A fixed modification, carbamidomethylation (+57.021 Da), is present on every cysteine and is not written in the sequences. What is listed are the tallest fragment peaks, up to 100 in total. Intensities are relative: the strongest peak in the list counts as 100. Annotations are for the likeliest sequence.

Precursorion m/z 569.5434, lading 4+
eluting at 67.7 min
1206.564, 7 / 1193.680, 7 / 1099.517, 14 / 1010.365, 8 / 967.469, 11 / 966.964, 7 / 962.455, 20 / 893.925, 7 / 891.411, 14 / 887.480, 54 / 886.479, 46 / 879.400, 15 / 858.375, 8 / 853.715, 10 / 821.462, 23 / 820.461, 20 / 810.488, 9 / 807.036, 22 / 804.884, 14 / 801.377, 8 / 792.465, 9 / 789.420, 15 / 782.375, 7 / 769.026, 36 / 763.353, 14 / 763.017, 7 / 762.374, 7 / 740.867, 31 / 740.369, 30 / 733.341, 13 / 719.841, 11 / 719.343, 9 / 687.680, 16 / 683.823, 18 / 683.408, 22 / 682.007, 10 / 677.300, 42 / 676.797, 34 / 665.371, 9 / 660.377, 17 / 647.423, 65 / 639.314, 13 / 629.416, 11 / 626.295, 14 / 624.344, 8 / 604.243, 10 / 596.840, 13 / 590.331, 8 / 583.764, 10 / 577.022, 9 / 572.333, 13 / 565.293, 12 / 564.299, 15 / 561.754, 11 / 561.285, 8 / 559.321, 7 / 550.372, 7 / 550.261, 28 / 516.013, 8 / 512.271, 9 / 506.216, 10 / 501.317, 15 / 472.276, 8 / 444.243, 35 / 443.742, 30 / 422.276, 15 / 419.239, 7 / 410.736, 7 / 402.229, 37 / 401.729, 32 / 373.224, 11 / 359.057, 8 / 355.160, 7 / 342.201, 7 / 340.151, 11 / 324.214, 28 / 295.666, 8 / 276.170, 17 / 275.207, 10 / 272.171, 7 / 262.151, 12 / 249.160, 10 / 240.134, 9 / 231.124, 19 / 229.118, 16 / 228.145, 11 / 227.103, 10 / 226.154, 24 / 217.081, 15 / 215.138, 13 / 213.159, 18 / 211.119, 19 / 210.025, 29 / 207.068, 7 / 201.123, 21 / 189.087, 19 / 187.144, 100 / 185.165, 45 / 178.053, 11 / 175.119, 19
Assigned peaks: [(187.144, "a2"), (215.138, "b2"), (275.207, "y2"), (324.214, "y5 2+"), (373.224, "internal-PKF"), (422.276, "y3"), (472.276, "b4"), (501.317, "internal-PKFK"), (516.013, "y17 4+"), (550.372, "y4"), (559.321, "y9-H2O 2+"), (561.754, "b10-H2O 2+"), (565.293, "p-NH3 4+"), (596.840, "y10 2+"), (647.423, "y5"), (665.371, "y11 2+"), (676.797, "b12 2+"), (677.300, "b12 2+ isotope"), (687.680, "y17 3+"), (733.341, "b13 2+"), (810.488, "y6"), (893.925, "y15-NH3 2+"), (966.964, "y16 2+"), (967.469, "y16 2+ isotope")]
Peptide candidates:
1) TLKEACDQHGPDLYPKFKK, low
2) TLKEACDQHGPDIYPKFKK, low
These differ only by I and L, which have the same mass.
Probable co-eluting peptide: ARPVMKHPEQIFPR/3 at m/z 569.32, with y1 175.119, b2 228.145, y2 272.171, y3 419.239, y6 789.420, b7 820.461, y7 886.479

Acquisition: Organisms in this study: Homo sapiens and Mus musculus. Protein cleavage by trypsin. Spectra from Q Exactive.